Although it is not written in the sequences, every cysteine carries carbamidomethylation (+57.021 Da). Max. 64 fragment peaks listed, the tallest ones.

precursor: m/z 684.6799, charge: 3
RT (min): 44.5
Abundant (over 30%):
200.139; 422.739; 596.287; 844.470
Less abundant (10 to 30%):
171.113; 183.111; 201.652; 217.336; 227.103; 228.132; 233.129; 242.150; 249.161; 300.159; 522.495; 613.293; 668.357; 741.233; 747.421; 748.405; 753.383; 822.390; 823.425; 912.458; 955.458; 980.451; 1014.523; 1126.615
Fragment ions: {"y7": 844.47, "b5": 596.29, "y7++": 422.74, "y6": 747.42, "b7": 822.39, "b9": 980.45}
ID: HVMLDPETGLDPPNFTLR (very likely)
Mods: none
Formula: C91H142N24O28S
Monoisotopic mass: 2051.0146 Da
Error: +1.6 ppm
Intensity explained: 38%
Bonds covered: 5 of 17
Protein's organism: Saccharomyces cerevisiae
Precursor neutral mass: 2051.018 Da
Order not shown by the fragments: H1-D5, P6-E7, T8-G9, L10-D11, P13-R18

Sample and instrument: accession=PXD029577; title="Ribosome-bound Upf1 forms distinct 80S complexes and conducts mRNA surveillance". The analysed material came from Saccharomyces cerevisiae. Experimental condition: method: Orbitrap Fusion Lumos, C-terminal FLAG tag dataset. enzyme=trypsin.